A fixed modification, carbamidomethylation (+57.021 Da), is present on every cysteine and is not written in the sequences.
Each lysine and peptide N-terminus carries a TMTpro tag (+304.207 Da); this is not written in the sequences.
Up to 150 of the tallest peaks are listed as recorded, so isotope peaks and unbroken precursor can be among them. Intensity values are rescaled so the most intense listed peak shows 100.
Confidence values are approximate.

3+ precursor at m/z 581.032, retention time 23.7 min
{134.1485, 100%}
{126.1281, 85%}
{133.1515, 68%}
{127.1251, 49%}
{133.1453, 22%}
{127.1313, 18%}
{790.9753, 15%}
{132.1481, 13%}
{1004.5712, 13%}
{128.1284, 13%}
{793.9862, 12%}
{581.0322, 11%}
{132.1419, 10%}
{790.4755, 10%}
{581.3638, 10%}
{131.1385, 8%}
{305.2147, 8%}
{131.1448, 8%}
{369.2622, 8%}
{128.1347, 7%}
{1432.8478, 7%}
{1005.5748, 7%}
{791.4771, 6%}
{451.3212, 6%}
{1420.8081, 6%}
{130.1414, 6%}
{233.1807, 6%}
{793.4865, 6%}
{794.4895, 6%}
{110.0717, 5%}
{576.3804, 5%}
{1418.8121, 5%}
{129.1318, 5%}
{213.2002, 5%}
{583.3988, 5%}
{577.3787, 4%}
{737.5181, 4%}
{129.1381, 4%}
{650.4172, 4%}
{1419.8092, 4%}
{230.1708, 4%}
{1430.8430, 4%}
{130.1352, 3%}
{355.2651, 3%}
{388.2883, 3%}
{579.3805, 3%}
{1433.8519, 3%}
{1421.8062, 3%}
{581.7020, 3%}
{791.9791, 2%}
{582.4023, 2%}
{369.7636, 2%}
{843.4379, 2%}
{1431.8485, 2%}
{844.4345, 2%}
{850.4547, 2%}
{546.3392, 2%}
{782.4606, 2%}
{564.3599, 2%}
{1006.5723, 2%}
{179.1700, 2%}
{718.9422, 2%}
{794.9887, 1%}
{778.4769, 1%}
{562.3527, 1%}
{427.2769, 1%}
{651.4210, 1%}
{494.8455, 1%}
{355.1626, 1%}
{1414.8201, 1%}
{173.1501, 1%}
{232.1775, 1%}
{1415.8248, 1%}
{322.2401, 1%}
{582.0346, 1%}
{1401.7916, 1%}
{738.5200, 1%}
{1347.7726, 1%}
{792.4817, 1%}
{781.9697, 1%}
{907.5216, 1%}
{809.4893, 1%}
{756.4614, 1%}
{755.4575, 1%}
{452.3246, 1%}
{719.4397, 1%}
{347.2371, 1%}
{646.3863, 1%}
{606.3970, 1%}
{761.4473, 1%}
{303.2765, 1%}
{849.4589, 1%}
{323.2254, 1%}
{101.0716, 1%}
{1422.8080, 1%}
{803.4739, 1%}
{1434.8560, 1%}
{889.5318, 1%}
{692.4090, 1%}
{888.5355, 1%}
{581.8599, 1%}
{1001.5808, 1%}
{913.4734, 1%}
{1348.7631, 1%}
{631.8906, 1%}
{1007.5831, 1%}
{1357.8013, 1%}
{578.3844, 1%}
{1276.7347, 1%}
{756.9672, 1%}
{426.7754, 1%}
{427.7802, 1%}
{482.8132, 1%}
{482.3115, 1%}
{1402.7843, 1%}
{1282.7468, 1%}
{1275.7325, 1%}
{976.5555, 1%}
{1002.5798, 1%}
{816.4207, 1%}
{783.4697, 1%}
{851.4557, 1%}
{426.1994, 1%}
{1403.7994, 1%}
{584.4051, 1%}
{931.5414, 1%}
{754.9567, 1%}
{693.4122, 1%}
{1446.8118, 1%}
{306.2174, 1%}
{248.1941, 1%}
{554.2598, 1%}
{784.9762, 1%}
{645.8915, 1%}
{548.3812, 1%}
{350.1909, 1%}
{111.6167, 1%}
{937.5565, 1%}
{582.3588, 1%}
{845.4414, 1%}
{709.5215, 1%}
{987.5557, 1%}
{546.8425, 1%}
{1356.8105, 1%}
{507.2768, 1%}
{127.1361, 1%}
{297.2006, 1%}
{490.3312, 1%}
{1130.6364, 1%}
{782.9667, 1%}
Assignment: KPEQAQK, high
PTMs: only the fixed ones
Chemical formula: C59[13C]21H136N14[15N]6O21
Calculated monoisotopic mass: 1740.0716 Da
Intensity explained: 72%
Backbone bonds with an ion: 6 of 6
Protein: Probable RNA-binding protein 19 (RBM19, Q9Y4C8)
Residues: 783-789
Neutral mass: 1740.074 Da
Peak assignments:
101.0716	Imm-Q
126.1281	tag reporter
127.1251	tag reporter
127.1313	tag reporter
127.1361	tag reporter
128.1284	tag reporter
128.1347	tag reporter
129.1318	tag reporter
129.1381	tag reporter
130.1352	tag reporter
130.1414	tag reporter
131.1385	tag reporter
131.1448	tag reporter
132.1419	tag reporter
132.1481	tag reporter
133.1453	tag reporter
133.1515	tag reporter
134.1485	tag reporter
305.2147	cleaved tag
306.2174	cleaved tag M+1
355.1626	int. PEQ
369.2622	b1^2+
369.7636	b1^2+ M+1
426.1994	int. PEQA
451.3212	y1
452.3246	y1 M+1
482.3115	b3^2+
482.8132	b3^2+ M+1
546.3392	b4^2+
546.8425	b4^2+ M+1
554.2598	int. PEQAQ
562.3527	y2-17
579.3805	y2
581.0322	precursor^3+
581.3638	precursor^3+ M+1
581.7020	precursor^3+ M+2
582.0346	precursor^3+ M+3
645.8915	b6^2+
650.4172	y3
651.4210	y3 M+1
709.5215	a1
737.5181	b1
738.5200	b1 M+1
761.4473	y4-17
778.4769	y4
907.5216	y5
1004.5712	y6
1005.5748	y6 M+1
1006.5723	y6 M+2
1007.5831	y6 M+3

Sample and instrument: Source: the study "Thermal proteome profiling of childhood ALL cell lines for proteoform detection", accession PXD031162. The sample was prepared from Homo sapiens. Thermal proteome profiling of 20 childhood B cell precursor acute lymphoblastic leukemia cell lines was used to detect functional proteoform groups from peptide melting curves and to link proteoform thermal stability to drug sensitivity. Each TMTpro 16-plex set combines eight heating temperatures (41–63 °C) of two cell lines and was deeply fractionated by HiRIEF before LC-MS/MS. Sample details: material: cells; health: childhood B cell precursor acute lymphoblastic leukemia; extract: soluble protein after heat treatment; fraction: 55. Digested with trypsin. Data were collected with HCD fragmentation on Q Exactive HF.